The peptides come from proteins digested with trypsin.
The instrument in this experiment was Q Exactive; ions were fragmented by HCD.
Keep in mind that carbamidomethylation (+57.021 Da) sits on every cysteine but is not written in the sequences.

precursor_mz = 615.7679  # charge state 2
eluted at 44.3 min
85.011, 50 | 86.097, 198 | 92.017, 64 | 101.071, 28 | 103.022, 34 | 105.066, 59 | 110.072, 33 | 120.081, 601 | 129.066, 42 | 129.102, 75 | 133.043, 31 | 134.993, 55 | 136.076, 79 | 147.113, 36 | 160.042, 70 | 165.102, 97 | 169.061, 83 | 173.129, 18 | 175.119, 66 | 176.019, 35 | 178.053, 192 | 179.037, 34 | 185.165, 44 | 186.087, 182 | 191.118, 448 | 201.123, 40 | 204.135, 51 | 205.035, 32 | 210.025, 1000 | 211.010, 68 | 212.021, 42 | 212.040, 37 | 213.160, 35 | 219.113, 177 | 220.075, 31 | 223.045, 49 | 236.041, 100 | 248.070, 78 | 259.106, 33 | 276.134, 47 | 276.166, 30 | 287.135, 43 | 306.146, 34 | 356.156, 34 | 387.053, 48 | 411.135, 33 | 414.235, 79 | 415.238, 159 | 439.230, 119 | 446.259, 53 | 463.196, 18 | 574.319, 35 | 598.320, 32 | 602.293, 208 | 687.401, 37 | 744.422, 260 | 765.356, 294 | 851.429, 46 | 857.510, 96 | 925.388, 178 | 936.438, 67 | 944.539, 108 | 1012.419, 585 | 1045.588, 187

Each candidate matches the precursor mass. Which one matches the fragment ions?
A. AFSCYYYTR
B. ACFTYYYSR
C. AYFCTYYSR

The answer is A. Match counts for b and y ions: 10 for A, 1 for B and 1 for C.

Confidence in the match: 99%
Ion assignments:
175.119 y1
276.166 y2
439.230 y3
602.293 y4
765.356 y5
925.388 y6
463.196 y6++
1012.419 y7
219.113 b2
306.146 b3
191.118 a2
411.135 internal SCY
120.081 Imm-F
133.043 Imm-C(cam)
136.076 Imm-Y
Probably mixed in: GQTSIGIQLEGK [z=2] - y1 147.113, b2 186.087, y2 204.135, b3 287.135, y4 446.259, y5 574.319, y6 687.401, y7 744.422, y8 857.510, y9 944.539, y10 1045.588